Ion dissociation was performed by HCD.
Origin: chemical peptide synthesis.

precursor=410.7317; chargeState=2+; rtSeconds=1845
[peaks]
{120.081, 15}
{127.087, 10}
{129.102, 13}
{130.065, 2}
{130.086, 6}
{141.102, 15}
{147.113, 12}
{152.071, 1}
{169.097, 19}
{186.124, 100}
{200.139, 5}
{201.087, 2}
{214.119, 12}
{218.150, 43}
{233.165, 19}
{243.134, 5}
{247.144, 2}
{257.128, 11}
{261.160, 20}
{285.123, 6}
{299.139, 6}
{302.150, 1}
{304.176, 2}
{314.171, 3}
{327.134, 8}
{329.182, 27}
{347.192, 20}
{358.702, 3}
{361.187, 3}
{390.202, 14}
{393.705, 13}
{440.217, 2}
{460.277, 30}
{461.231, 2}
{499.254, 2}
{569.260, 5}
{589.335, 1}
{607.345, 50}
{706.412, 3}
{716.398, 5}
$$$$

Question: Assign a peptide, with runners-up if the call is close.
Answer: NVFLEAK
How sure: 99%

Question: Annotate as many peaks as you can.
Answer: 120.08 imm F, 129.10 y1-H2O, 130.09 y1-NH3, 147.11 y1, 186.12 a2, 200.14 y2-H2O, 201.09 internal EA, 214.12 b2, 218.15 y2, 233.17 internal FL-CO, 243.13 internal LE, 247.14 internal VF, 261.16 internal FL, 304.18 y5 2+, 314.17 internal LEA, 329.18 y3-H2O, 347.19 y3, 361.19 b3, 390.20 internal FLE, 460.28 y4, 589.34 y5-H2O, 607.35 y5, 706.41 y6